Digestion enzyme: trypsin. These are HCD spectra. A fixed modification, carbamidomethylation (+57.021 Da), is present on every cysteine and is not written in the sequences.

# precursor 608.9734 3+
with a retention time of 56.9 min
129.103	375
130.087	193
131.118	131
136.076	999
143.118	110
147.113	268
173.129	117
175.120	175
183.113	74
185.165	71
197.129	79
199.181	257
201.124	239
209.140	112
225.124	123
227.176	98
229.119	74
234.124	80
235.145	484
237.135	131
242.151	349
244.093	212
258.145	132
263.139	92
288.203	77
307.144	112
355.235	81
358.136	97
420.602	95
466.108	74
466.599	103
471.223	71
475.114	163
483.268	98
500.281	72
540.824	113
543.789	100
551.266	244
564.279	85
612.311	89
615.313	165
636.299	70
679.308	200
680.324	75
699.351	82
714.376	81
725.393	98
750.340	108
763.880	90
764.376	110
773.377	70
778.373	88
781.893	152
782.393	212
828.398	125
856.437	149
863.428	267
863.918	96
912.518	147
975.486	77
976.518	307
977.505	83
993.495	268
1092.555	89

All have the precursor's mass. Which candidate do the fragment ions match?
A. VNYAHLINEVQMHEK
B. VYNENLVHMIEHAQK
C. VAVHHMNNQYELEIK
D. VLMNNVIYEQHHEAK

B; VYNENLVHMIEHAQK. The counts of b and y ions that match are 3 for A, 10 for B, 3 for C and 2 for D.

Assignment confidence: very strong
Fragment ions: Y immonium at 136.076, a(2)+ at 235.145, y(1)-H2O+ at 129.103, y(8)+ at 993.495, y(1)+ at 147.113, y(14)++ at 863.428, y(13)++ iso1 at 782.393, y(1)-NH3+ at 130.087, y(13)++ at 781.893, y(7)+ at 856.437, y(2)-NH3+ at 258.145, y(4)+ at 483.268, y(6)+ at 725.393, NEN internal at 358.136, b(2)+ at 263.139, y(5)+ at 612.311, y(9)+ at 1092.555, y(8)-H2O+ at 975.486, NENL internal at 471.223, y(13)-NH3++ at 773.377